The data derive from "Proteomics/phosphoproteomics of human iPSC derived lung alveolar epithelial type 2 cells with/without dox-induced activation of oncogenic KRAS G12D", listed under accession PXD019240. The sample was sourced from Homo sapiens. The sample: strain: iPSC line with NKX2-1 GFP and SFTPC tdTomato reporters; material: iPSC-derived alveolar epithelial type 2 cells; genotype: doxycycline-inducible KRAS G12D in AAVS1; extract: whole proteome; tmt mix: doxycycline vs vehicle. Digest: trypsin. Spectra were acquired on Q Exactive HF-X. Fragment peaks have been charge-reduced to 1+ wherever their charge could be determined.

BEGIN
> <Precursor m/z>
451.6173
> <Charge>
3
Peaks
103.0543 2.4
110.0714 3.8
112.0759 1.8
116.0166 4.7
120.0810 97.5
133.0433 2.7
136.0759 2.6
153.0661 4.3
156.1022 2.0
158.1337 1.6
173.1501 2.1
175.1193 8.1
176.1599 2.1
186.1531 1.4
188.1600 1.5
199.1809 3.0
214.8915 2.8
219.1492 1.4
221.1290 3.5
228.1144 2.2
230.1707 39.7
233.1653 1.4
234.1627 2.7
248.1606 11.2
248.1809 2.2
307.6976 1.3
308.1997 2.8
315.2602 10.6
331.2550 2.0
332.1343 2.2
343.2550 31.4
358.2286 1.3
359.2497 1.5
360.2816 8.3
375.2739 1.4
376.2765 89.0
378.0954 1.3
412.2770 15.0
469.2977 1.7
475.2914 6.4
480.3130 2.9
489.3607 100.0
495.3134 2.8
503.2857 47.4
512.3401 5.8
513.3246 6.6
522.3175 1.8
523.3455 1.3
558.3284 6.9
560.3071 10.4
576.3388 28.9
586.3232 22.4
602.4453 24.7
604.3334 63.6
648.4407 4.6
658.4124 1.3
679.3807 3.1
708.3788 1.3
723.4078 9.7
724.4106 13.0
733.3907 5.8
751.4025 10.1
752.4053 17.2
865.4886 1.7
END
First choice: [+229.1629]-LC[+57.0215]TFILK[+229.1629]
Match confidence: confident
Theoretical neutral mass: 1351.8303 Da
Intensity explained: 76%
Source protein: Eukaryotic translation initiation factor 5 (EIF5, P55010)
Residues: 137-143
Stretches of unproven order: none
Identified fragments: y1 = 376.2765, y2 = 489.3607, y3 = 602.4453, b1 = 343.2550, b2 = 503.2857, b3 = 604.3334, b4 = 751.4025, y1-17 = 359.2497, b3-18 = 586.3232, b4-18 = 733.3907, a1 = 315.2602, a2 = 475.2914, a3 = 576.3388, a4 = 723.4078, immonium F = 120.0810, immonium C(cam) = 133.0433, tag ion = 230.1707